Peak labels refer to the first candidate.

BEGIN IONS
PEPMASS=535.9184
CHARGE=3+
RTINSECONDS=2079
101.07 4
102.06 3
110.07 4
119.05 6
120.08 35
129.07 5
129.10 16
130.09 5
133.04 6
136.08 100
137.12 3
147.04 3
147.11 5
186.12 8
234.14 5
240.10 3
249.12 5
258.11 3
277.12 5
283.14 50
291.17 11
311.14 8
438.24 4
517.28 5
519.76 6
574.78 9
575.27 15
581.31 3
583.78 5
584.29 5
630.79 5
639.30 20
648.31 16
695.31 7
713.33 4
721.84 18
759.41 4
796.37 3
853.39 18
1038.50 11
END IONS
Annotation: 101.07 (immonium Q); 102.06 (immonium E); 120.08 (immonium F); 129.10 (y1-H2O); 130.09 (y1-NH3); 133.04 (immonium C(cam)); 136.08 (immonium Y); 147.11 (y1); 186.12 (int. GK); 234.14 (y2); 240.10 (int. EQ-H2O); 249.12 (int. FE-CO); 258.11 (int. EQ); 277.12 (int. FE); 283.14 (a2); 291.17 (y3); 311.14 (b2); 438.24 (y4); 517.28 (y5-H2O); 519.76 (y10^2); 574.78 (y11-H2O^2); 575.27 (y11-NH3^2); 583.78 (y11^2); 584.29 (y11^2+i); 639.30 (y12-H2O^2); 648.31 (y12^2); 713.33 (y13-NH3^2); 721.84 (y13^2); 796.37 (y7); 853.39 (y8); 1038.50 (y10)
Best hit: YFEQGKGTC[Carbamidomethyl]PFGSK, 0.99
Modified residues: carbamidomethylation on C9 | Elemental formula: C72H104N18O22S | Precursor error: +2.5 ppm | Intensity explained: 91% | Protein: E3 ubiquitin-protein ligase makorin-2 (MKRN2, Q9H000) | Protein's organism: Homo sapiens | Residues whose order the peaks leave open: G5-K6, T8-P10

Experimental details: Source species: Homo sapiens. Sample details: extract: whole proteome; method: triplex SILAC (light/medium/heavy), basic reversed-phase fractionation, Q Exactive; silac mix: light DMSO, medium lenalidomide 1 uM, heavy lenalidomide 10 uM; fraction: 06. Protease used: trypsin. The method of fragmentation was HCD.